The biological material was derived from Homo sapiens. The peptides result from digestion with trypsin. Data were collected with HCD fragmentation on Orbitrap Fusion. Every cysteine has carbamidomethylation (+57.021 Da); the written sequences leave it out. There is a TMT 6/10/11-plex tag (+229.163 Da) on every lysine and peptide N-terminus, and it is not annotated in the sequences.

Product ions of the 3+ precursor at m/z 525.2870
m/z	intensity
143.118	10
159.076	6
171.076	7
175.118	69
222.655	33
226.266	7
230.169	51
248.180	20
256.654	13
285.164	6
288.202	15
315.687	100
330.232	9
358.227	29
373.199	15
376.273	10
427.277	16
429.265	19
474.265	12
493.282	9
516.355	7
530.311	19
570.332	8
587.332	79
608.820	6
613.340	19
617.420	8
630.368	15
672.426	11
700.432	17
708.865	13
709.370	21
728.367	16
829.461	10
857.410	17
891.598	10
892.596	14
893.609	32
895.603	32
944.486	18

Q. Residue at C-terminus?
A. R (arginine).

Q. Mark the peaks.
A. 159.076 TG internal, 175.118 y1, 222.655 y3++, 230.169 tag ion, 315.687 y5++, 330.232 a1, 358.227 b1, 373.199 y6++, 427.277 y3-NH3, 429.265 b2, 530.311 b3, 587.332 b4, 608.820 y11++, 613.340 y5-NH3, 630.368 y5, 728.367 y6-NH3, 829.461 b6, 857.410 y7-NH3, 944.486 b7

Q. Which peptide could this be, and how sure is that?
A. QATGIEDGELRR
Estimated confidence: high

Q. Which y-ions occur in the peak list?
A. y1, y3, y5, y6 and y11.

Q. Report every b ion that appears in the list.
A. b1, b2, b3, b4, b6 and b7.